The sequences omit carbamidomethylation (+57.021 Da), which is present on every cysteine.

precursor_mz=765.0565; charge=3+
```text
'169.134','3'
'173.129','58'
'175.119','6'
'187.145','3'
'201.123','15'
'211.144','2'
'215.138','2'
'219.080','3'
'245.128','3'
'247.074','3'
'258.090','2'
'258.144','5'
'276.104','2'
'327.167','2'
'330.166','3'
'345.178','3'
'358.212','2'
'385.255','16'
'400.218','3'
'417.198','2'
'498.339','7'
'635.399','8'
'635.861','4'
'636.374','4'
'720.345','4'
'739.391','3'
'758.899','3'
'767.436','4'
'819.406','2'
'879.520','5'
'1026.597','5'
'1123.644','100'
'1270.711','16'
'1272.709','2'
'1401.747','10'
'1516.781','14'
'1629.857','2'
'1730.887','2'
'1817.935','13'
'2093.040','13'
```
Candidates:
#1 SIGSMSTLDMFPFLMHLPIR | firm
Error: +0.3 ppm
Share of listed intensity explained: 93%
Order not shown by the fragments: S1-I2, S6-T7, L14-M15, P18-I19
Peak labels: 173.129: a2, 175.119: y1, 187.145: TL-CO internal, 201.123: b2, 211.144: LP internal, 215.138: TL internal, 219.080: SM internal, 245.128: FP internal, 247.074: DM internal, 258.144: b3, 327.167: b4-H2O, 330.166: TLD internal, 345.178: b4, 358.212: PFL internal, 385.255: y3, 417.198: STLD internal, 498.339: y4, 635.399: y5, 635.861: y10^2, 739.391: PFLMHL internal, 758.899: y12^2, 879.520: y7, 1026.597: y8, 1123.644: y9, 1270.711: y10, 1401.747: y11, 1516.781: y12, 1629.857: y13, 1817.935: y15, 2093.040: y18

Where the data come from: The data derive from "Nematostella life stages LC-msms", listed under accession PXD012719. Species sampled: Nematostella vectensis. The digestion used trypsin. The measurements were made on Q Exactive. Peaks come from MaxQuant's processed lists, in which most multiply charged fragments are given as 1+.